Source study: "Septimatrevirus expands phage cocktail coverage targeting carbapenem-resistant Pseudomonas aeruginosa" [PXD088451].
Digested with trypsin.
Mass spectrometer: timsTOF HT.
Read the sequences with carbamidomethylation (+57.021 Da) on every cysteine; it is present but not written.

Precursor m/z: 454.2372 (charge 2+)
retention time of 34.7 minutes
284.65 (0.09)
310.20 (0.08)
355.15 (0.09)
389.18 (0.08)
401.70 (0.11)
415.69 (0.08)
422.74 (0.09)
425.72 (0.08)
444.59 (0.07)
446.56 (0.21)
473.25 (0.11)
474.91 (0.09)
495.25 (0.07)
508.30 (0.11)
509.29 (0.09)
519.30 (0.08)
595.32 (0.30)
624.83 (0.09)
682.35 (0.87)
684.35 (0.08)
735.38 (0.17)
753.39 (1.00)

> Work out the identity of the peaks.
{"y5": 595.32, "y6 +S": 682.35, "y7 +A": 753.39, "y8++ +P": 425.72, "y7-H2O": 735.38}

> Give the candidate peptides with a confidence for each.
GPASSLYGR
Certainty: 99%

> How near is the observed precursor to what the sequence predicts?
m/z calculated: 454.2352. Resulting error: +4.3 ppm.

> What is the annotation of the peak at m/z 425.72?
Ion y8++ is the peak at m/z 425.72: the last 8 residues (PASSLYGR), charge 2+.

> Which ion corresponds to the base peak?
Ion y7 is the peak at m/z 753.39: the last 7 residues (ASSLYGR), charge 1+.